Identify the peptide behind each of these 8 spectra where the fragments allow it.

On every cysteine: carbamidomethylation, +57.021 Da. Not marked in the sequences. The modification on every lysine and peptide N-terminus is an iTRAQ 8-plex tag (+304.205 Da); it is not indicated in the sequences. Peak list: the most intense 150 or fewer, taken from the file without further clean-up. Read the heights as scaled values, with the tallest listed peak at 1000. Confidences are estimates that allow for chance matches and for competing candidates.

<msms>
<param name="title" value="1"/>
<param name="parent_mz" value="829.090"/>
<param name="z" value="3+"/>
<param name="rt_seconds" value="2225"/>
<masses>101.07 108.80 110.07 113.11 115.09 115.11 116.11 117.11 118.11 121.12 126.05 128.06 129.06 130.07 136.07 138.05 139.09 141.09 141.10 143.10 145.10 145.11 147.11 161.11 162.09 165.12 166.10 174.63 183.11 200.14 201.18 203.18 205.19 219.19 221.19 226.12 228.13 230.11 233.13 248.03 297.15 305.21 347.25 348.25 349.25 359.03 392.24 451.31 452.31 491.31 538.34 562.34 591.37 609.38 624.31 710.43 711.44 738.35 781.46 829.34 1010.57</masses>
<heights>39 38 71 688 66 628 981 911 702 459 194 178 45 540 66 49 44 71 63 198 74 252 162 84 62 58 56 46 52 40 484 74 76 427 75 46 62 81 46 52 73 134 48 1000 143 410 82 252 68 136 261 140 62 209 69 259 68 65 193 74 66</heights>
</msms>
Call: SVATS(ph)TSTENLSAAATASK
Confidence: 40%
Alternative assignments: SVAT(ph)STSTENLSAAATASK, probability 25%; SVATST(ph)STENLSAAATASK, probability 15%; SVATSTS(ph)TENLSAAATASK, probability 10%
Same sequence; the site is what is uncertain.
Species: Drosophila melanogaster
Peak annotations, taking the likeliest candidate:
116.11	tag reporter
117.11	tag reporter
118.11	tag reporter
113.11	tag reporter
115.11	tag reporter
121.12	tag reporter
538.34	y2
710.43	y4
451.31	y1
609.38	y3
781.46	y5
562.34	b3
491.31	b2
305.21	cleaved tag
392.24	b1
230.11	SAA internal
711.44	y4 isotope
452.31	y1 isotope
1010.57	y8
591.37	y3-H2O

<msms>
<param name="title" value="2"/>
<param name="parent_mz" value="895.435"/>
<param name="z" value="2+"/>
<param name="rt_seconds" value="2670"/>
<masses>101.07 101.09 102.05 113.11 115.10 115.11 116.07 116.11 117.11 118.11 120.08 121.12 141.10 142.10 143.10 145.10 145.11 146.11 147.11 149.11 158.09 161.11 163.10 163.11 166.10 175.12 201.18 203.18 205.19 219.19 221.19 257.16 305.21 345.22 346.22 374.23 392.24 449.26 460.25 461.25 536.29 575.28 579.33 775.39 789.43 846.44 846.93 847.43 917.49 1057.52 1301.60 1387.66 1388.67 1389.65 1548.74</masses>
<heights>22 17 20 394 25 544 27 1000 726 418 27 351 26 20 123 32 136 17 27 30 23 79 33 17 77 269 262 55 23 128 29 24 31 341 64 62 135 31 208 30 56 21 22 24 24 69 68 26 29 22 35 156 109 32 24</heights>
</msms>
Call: SGSAS(ph)LQSLDDAVR
Confidence: 95%
Modifications: phosphorylation on S5
Monoisotopic mass: 1788.8562 Da
Intensity explained: 74%
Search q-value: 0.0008
Peak annotations:
116.11	tag reporter
117.11	tag reporter
115.11	tag reporter
118.11	tag reporter
113.11	tag reporter
121.12	tag reporter
345.22	y3
175.12	y1
460.25	y4
392.24	b1
846.44	parent-H3PO4 2+
846.93	parent-H3PO4 2+ isotope
346.22	y3 isotope
536.29	b3
305.21	cleaved tag
449.26	b2
461.25	y4 isotope
917.49	b7-H3PO4
847.43	parent-H3PO4 2+ 2nd isotope
775.39	y7
257.16	y2-NH3
789.43	b6-H3PO4
158.09	y1-NH3
101.07	immonium Q
575.28	y5

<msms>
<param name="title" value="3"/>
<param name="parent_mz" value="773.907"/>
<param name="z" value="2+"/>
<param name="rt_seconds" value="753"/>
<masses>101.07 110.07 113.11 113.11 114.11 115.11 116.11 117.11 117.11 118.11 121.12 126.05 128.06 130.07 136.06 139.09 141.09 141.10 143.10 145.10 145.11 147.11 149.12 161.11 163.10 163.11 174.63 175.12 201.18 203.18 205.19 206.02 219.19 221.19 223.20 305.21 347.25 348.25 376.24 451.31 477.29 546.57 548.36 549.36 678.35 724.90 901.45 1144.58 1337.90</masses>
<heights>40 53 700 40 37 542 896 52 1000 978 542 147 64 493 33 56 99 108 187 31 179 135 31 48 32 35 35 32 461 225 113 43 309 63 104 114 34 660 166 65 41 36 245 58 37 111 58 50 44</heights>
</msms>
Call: ATGSGPGS(ph)PK
Confidence: 45%
Alternative assignments: ATGS(ph)GPGSPK, probability 40%
Same sequence; the site is what is uncertain.
Species: Drosophila melanogaster
Peak annotations, taking the likeliest candidate:
117.11	tag reporter
118.11	tag reporter
116.11	tag reporter
113.11	tag reporter
348.25	a1
115.11	tag reporter
121.12	tag reporter
548.36	y2
376.24	b1
451.31	y1
549.36	y2 isotope
117.11	tag reporter
477.29	b2
113.11	tag reporter
114.11	tag reporter

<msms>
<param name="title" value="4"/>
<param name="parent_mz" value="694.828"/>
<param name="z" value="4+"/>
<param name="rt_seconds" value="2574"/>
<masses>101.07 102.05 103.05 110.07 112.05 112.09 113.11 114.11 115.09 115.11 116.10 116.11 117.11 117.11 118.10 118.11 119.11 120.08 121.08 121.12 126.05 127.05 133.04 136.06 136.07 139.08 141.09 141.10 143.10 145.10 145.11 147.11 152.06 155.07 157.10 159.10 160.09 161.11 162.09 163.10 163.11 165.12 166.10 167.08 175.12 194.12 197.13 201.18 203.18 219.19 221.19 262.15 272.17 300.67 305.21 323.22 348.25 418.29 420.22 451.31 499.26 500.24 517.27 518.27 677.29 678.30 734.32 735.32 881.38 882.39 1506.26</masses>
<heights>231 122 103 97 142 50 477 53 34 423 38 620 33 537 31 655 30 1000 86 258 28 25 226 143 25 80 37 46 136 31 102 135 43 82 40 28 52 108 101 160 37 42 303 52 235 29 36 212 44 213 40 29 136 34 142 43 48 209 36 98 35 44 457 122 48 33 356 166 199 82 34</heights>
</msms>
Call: IGS(ph)ESSRPSPQGSQLFGCPSASR
Confidence: 60%
Alternative assignments: IGSESSRPS(ph)PQGSQLFGCPSASR, probability 15%; IGSES(ph)SRPSPQGSQLFGCPSASR, probability 10%; other, probability 15%
Same sequence; the site is what is uncertain.
Peak annotations, taking the likeliest candidate:
118.11	tag reporter
116.11	tag reporter
117.11	tag reporter
113.11	tag reporter
517.27	y5
115.11	tag reporter
734.32	y7
121.12	tag reporter
175.12	y1
101.07	immonium Q
133.04	immonium C(cam)
418.29	b1
881.38	y8
735.32	y7 isotope
518.27	y5 isotope
102.05	immonium E
882.39	y8 isotope
114.11	tag reporter
112.09	immonium R-NH3
677.29	y6
500.24	y5-NH3
116.10	tag reporter
420.22	y4
499.26	y5-H2O
117.11	tag reporter
118.10	tag reporter
119.11	tag reporter
262.15	y2

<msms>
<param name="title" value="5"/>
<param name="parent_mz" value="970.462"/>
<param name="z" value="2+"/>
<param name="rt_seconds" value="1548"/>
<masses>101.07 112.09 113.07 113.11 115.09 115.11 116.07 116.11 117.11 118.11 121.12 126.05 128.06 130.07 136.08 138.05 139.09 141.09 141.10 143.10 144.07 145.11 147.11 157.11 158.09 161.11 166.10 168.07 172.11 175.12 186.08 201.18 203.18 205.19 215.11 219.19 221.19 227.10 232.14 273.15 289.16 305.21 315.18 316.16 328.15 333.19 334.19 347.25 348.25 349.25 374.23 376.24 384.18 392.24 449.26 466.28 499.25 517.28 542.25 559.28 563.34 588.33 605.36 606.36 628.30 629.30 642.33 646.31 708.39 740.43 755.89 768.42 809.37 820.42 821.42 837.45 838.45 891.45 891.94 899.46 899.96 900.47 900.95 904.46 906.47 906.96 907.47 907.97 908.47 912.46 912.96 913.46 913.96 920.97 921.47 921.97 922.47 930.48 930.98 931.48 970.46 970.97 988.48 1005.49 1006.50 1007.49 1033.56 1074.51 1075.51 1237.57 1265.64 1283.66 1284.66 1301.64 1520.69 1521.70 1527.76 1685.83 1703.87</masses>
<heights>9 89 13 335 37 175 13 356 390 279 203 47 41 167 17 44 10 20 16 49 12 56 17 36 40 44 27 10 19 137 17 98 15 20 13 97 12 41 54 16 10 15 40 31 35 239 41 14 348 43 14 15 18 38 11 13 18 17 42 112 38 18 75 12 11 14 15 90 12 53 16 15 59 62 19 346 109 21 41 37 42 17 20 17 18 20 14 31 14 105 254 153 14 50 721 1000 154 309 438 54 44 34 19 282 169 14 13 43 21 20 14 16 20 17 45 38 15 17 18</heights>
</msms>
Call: SGRYS(ph)PVYSPETGR
Confidence: 99%
Modifications: phosphorylation on S5
Monoisotopic mass: 1938.9144 Da
Intensity explained: 64%
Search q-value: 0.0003
Species: Drosophila melanogaster
Peak annotations:
921.97	parent-H3PO4 2+ isotope
921.47	parent-H3PO4 2+
117.11	tag reporter
116.11	tag reporter
837.45	b5-H3PO4
113.11	tag reporter
1005.49	y9
118.11	tag reporter
333.19	y3
121.12	tag reporter
115.11	tag reporter
1006.50	y9 isotope
922.47	parent-H3PO4 2+ 2nd isotope
175.12	y1
559.28	y5
838.45	b5-H3PO4 isotope
646.31	y6
112.09	immonium R-NH3
605.36	b3
809.37	y7
232.14	y2
740.43	a4
970.46	parent 2+
1074.51	y10-H3PO4
542.25	y5-NH3
334.19	y3 isotope
158.09	y1-NH3
315.18	y3-H2O
392.24	b1
157.11	y1-H2O
328.15	PET internal
970.97	parent 2+ isotope
316.16	y3-NH3
1075.51	y10-H3PO4 isotope
1237.57	y11-H3PO4
1284.66	b9-H3PO4 isotope
988.48	y9-NH3
588.33	b3-NH3
517.28	b7-H3PO4 2+
136.08	immonium Y
1283.66	b9-H3PO4
305.21	cleaved tag
768.42	b4
642.33	b9-H3PO4 2+
215.11	y2-NH3
1033.56	b7-H3PO4
606.36	b3 isotope
628.30	y6-H2O
449.26	b2

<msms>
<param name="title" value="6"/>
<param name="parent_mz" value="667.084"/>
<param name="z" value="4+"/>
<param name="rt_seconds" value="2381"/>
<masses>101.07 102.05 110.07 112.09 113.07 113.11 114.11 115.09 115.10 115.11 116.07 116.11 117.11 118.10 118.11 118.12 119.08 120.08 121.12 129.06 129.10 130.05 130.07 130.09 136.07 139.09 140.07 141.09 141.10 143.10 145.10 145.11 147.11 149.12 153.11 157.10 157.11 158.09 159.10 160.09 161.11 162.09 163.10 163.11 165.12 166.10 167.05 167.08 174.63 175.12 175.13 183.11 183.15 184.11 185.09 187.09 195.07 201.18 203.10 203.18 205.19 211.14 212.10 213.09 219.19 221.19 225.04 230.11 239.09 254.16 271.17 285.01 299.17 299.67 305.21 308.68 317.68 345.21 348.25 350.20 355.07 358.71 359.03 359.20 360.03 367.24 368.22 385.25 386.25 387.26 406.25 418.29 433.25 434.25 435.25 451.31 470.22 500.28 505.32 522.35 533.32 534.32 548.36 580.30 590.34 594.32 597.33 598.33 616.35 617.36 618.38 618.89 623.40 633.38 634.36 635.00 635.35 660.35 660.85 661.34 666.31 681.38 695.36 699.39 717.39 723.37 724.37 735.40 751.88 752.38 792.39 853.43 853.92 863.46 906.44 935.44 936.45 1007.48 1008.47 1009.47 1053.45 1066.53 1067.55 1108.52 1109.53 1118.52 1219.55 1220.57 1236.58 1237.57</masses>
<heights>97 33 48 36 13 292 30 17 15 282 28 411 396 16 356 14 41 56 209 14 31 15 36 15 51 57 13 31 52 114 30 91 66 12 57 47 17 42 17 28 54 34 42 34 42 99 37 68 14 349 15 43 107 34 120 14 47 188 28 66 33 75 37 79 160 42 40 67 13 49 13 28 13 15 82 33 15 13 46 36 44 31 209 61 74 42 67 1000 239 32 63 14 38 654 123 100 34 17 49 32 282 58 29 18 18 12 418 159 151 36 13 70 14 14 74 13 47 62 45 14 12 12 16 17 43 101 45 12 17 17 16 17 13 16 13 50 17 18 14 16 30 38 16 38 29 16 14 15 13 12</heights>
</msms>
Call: EVTTQTTNS(ph)PRPIGSDPDPLR
Confidence: 80%
Alternative assignments: EVTT(ph)QTTNSPRPIGSDPDPLR, probability 10%
Same sequence; the site is what is uncertain.
Species: Drosophila melanogaster
Peak annotations, taking the likeliest candidate:
385.25	y3
434.25	b1
597.33	y5
116.11	tag reporter
117.11	tag reporter
118.11	tag reporter
175.12	y1
113.11	tag reporter
533.32	b2
115.11	tag reporter
386.25	y3 isotope
121.12	tag reporter
598.33	y5 isotope
616.35	b3-H2O
435.25	b1 isotope
185.09	DP-CO internal
183.15	PI-CO internal
101.07	immonium Q
213.09	DP internal
211.14	PI internal
634.36	b3
230.11	TQ internal
368.22	y3-NH3
406.25	a1
660.35	y12 2+
534.32	b2 isotope
505.32	a2
254.16	PR internal
660.85	y12 2+ isotope
717.39	b4-H2O
367.24	y3-H2O
158.09	y1-NH3
1066.53	y10
212.10	TQ-H2O internal
112.09	immonium R-NH3
617.36	b3-H2O isotope
470.22	PIGSD internal
102.05	immonium E
387.26	y3 2nd isotope
114.11	tag reporter
203.10	TT internal
1007.48	y18-H2O 2+
580.30	y5-NH3
500.28	y4
157.11	y1-H2O
751.88	y14-H3PO4 2+
863.46	b5
118.10	tag reporter
118.12	tag reporter
299.17	y5 2+
271.17	y2-NH3
735.40	b4

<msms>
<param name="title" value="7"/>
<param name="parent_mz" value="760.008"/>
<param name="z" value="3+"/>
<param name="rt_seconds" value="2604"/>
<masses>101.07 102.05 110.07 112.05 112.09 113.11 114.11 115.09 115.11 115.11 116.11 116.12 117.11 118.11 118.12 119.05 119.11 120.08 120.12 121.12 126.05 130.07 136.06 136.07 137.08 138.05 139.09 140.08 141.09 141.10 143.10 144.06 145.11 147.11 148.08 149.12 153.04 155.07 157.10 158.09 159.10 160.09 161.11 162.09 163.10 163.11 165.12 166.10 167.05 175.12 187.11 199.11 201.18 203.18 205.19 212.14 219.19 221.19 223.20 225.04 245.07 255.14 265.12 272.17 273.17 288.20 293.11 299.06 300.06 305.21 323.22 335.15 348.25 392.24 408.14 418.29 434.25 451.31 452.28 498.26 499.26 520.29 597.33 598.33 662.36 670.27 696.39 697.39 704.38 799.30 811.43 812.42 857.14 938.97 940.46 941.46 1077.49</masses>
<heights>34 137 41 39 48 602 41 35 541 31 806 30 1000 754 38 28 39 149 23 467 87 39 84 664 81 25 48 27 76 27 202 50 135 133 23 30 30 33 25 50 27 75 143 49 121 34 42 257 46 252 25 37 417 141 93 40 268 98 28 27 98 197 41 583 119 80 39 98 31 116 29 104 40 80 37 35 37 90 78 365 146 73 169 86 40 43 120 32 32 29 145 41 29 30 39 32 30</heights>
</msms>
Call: SQT(ph)TEDEYEDVVPEPR
Confidence: 55%
Alternative assignments: SQTT(ph)EDEYEDVVPEPR, probability 30%; SQTTEDEY(ph)EDVVPEPR, probability 15%
Same sequence; the site is what is uncertain.
Peak annotations, taking the likeliest candidate:
117.11	tag reporter
116.11	tag reporter
118.11	tag reporter
136.07	immonium Y
113.11	tag reporter
272.17	y2
115.11	tag reporter
121.12	tag reporter
498.26	y4
175.12	y1
255.14	y2-NH3
597.33	y5
499.26	y4 isotope
811.43	y7
102.05	immonium E
696.39	y6
273.17	y2 isotope
305.21	cleaved tag
598.33	y5 isotope
137.08	immonium Y isotope
392.24	b1
520.29	b2
158.09	y1-NH3
112.09	immonium R-NH3
114.11	tag reporter
119.11	tag reporter
940.46	y8
118.12	tag reporter
408.14	DEY internal
101.07	immonium Q
697.39	y6 isotope
941.46	y8 isotope
704.38	b4-H3PO4
115.11	tag reporter
116.12	tag reporter
1077.49	b7-H3PO4
120.12	tag reporter

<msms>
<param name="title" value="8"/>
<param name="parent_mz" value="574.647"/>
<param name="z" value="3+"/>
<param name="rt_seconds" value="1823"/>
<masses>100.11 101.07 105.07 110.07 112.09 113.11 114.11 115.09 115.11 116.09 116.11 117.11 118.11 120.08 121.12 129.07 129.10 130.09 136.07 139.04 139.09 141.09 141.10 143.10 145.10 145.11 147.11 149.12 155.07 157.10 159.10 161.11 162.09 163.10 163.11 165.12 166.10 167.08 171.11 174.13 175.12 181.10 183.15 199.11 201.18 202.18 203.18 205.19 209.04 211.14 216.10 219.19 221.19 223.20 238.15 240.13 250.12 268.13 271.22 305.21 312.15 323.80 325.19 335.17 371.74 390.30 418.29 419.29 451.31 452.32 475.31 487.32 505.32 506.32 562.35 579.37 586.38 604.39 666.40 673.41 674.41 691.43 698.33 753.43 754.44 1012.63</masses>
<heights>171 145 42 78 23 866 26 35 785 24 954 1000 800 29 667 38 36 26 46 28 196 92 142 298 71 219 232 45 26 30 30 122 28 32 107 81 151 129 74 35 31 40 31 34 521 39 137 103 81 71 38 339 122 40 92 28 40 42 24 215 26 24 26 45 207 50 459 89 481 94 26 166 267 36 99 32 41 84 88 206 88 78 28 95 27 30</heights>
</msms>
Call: LSVSPT(ph)SSQK
Confidence: 50%
Alternative assignments: LSVS(ph)PTSSQK, probability 45%
Same sequence; the site is what is uncertain.
Species: Drosophila melanogaster
Peak annotations, taking the likeliest candidate:
117.11	tag reporter
116.11	tag reporter
113.11	tag reporter
118.11	tag reporter
115.11	tag reporter
121.12	tag reporter
451.31	y1
418.29	b1
505.32	b2
305.21	cleaved tag
673.41	b4-H2O
487.32	b2-H2O
101.07	immonium Q
562.35	y2-NH3
753.43	y4
452.32	y1 isotope
419.29	b1 isotope
666.40	y3
674.41	b4-H2O isotope
604.39	b3
691.43	b4
390.30	a1
586.38	b3-H2O
506.32	b2 isotope
579.37	y2
754.44	y4 isotope
114.11	tag reporter

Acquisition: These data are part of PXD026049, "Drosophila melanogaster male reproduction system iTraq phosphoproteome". The biological material was derived from Drosophila melanogaster. The study asks how Wolbachia (wMel) infection changes the phosphoproteome of the male reproductive system of Drosophila melanogaster, in relation to spermatogenesis. Male reproductive systems from Wolbachia-infected flies and uninfected (Wolbachia-free) flies were compared in three biological replicates each using iTRAQ labelling and phosphopeptide enrichment. Conditions of this sample: material: male reproductive system (testis, accessory gland, ejaculatory duct, ejaculatory bulb); extract: TiO2 phosphopeptide enrichment; mixed conditions: Wolbachia wMel-infected and uninfected males, 3 replicates each. The peptides come from proteins digested with trypsin. Tandem mass spectra were obtained on Q Exactive HF by means of HCD fragmentation.